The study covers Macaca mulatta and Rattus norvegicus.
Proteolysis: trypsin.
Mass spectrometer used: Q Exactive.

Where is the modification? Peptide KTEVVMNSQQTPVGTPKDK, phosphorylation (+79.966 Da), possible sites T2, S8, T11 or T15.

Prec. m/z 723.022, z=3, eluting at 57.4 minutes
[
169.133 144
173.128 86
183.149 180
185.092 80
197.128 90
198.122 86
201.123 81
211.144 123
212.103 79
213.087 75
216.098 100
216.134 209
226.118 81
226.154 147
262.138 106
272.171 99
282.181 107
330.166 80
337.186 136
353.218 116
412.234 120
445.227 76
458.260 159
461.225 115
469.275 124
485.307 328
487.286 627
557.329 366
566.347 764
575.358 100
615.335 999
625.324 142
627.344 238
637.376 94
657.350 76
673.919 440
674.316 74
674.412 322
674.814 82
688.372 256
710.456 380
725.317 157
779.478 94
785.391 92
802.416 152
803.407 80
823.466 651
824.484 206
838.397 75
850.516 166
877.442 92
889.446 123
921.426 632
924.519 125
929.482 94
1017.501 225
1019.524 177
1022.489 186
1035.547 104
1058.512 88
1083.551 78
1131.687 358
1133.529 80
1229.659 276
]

Putting the modification on T15 matches y8 2+ at 461.225, y6 at 725.317 and y8 at 921.426; putting it on T11 does not. What is seen for y8 at 921.426, b9 at 1017.501 and y9 at 1022.489 fits T15 and does not fit S8. T15 fits b5 at 557.329, b6 at 688.372 and y8 at 921.426; the alternative, T2, fails to. The residue carrying it is T15: KTEVVMNSQQTPVGT[+79.9663]PKDK.

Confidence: 99%
Matched peaks: 262.138 is y2, 330.166 is TEV internal, 412.234 is y8-H3PO4 2+, 445.227 is b8 2+, 458.260 is b4, 461.225 is y8 2+, 469.275 is y4-H2O, 487.286 is y4, 557.329 is b5, 627.344 is y6-H3PO4, 674.316 is y12-H2O 2+, 674.814 is y12-NH3 2+, 688.372 is b6, 725.317 is y6, 785.391 is b7-NH3, 802.416 is b7, 823.466 is y8-H3PO4, 889.446 is b8, 921.426 is y8, 924.519 is y9-H3PO4, 1017.501 is b9, 1022.489 is y9, 1133.529 is y10-NH3